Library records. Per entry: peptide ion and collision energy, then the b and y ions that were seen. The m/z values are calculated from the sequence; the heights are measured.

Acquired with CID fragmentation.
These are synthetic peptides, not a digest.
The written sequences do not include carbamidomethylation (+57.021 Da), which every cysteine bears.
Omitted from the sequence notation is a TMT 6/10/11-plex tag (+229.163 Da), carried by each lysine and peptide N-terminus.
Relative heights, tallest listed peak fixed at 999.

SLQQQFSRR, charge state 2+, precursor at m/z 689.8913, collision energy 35
317.202 70 b1
331.220 20 y2
418.252 10 y3
430.286 90 b2
531.794 50 y8²⁺
558.345 150 b3
565.320 20 y4
602.835 609 b8²⁺
814.462 170 b5
821.438 30 y6
949.496 20 y7
961.530 120 b6
1048.562 90 b7
1062.580 20 y8
1204.664 999 b8

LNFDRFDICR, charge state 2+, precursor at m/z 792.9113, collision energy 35
335.150 30 y2
343.254 40 b1
433.719 30 y6²⁺
438.250 10 b5²⁺
448.234 819 y3
457.297 60 b2
563.261 50 y4
569.298 80 b7²⁺
604.366 20 b3
621.788 50 y9²⁺
625.840 30 b8²⁺
705.856 120 b9²⁺
710.329 140 y5
719.393 819 b4
866.430 420 y6
875.494 50 b5
981.457 20 y7
1022.562 20 b6
1128.526 20 y8
1137.589 999 b7
1242.568 40 y9
1250.673 40 b8
1410.704 100 b9

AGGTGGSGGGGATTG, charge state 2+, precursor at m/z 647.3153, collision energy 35
278.135 55 y3
301.207 28 b1
463.215 28 y6
516.298 55 b4
520.236 28 y7
573.319 83 b5
577.258 139 y8
630.341 999 b6
664.290 28 y9
717.373 111 b7
774.394 55 b8
778.333 28 y11
831.416 55 b9
888.437 55 b10
945.459 28 b11
1016.496 278 b12
1117.544 166 b13

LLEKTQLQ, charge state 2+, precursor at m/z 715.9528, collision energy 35
260.160 10 y2
343.254 110 b1
456.338 70 b2
471.823 90 b4²⁺
489.267 20 y4
522.347 90 b5²⁺
544.829 10 y7²⁺
585.381 180 b3
586.376 689 b6²⁺
642.918 999 b7²⁺
846.525 130 y5
942.639 60 b4
975.567 100 y6
1043.687 20 b5
1088.651 160 y7
1171.745 20 b6
1284.829 20 b7

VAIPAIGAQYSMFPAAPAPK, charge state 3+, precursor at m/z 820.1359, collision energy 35
321.213 10 y4²⁺
329.239 10 b1
376.276 50 y1
400.276 20 b2
440.776 120 y7²⁺
473.328 140 y2
513.360 130 b3
514.311 60 y8²⁺
544.366 10 y3
623.347 10 y10²⁺
641.418 999 y4
681.450 50 b5
704.878 10 y11²⁺
712.456 50 y5
768.908 10 y12²⁺
783.493 40 y6
794.534 90 b6
804.426 20 y13²⁺
880.545 519 y7
922.592 30 b8
1027.614 90 y8
1030.066 10 y18²⁺
1050.651 20 b9
1158.654 10 y9
1213.714 20 b10
1431.787 50 b12
1578.855 100 b13

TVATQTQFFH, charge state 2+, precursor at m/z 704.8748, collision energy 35
303.145 240 y2
331.218 70 b1
430.286 120 b2
450.214 180 y3
490.235 20 y8²⁺
501.323 170 b3
539.769 30 y9²⁺
578.272 50 y4
602.371 130 b4
679.320 120 y5
730.430 260 b5
807.378 30 y6
831.477 160 b6
908.426 60 y7
959.536 450 b7
979.463 90 y8
1078.532 100 y9
1106.604 629 b8
1253.673 999 b9